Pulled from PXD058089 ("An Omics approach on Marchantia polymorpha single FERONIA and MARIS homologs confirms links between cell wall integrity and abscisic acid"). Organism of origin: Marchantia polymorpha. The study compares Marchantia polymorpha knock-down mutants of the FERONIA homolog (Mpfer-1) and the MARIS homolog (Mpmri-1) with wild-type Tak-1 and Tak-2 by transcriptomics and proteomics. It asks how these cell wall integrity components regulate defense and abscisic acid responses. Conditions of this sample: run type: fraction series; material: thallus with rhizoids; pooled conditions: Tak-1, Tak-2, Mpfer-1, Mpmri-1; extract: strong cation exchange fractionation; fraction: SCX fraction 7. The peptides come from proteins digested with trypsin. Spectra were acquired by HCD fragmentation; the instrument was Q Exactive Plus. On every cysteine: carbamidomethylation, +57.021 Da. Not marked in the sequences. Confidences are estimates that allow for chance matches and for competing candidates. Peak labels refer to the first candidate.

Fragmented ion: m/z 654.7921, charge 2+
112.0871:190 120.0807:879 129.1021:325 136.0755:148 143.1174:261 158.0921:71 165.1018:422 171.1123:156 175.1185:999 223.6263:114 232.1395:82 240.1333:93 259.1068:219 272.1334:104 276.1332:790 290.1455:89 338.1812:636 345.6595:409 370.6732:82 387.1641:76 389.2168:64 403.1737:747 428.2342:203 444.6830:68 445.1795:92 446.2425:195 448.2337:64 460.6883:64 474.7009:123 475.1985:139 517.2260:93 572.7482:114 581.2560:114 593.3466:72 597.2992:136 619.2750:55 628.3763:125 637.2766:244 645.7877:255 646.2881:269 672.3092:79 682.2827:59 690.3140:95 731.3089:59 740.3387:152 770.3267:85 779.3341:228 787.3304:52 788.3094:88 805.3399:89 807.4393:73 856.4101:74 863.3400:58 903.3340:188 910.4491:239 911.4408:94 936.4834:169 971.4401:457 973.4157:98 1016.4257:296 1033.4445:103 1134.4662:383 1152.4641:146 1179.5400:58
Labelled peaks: 175.1185 y1 +R, 290.1455 y2 +D, 446.2425 y3 +R, 690.3140 y5 +ED, 345.6595 y5²⁺, 805.3399 y6 +D, 403.1737 y6²⁺, 460.6883 y7²⁺ +D, 1033.4445 y8 +L, 517.2260 y8²⁺, 581.2560 y9²⁺ +Q, 276.1332 b2 +FQ, 389.2168 b3 +L, 619.2750 b5 +DD, 863.3400 b7 +ED, 1134.4662 b9 +RD, 158.0921 y1-NH3, 272.1334 y2-H2O, 428.2342 y3-H2O, 672.3092 y5-H2O, 787.3304 y6-H2O, 788.3094 y6-NH3, 903.3340 y7-NH3, 1016.4257 y8-NH3, 572.7482 y9-NH3²⁺, 259.1068 b2-NH3, 645.7877 prec-H2O²⁺, 646.2881 prec-NH3²⁺, 112.0871 immonium R-NH3, 120.0807 immonium F
Rank 1: FQLDDEDRDR
Probability correct: 0.99
Runners-up: n/a
Mods: none
Molecular formula: C53H81N17O22
Calculated mass: 1307.5742 Da
Explained intensity: 57%
Bond coverage: 8 of 9
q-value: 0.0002
Neutral mass: 1307.570 Da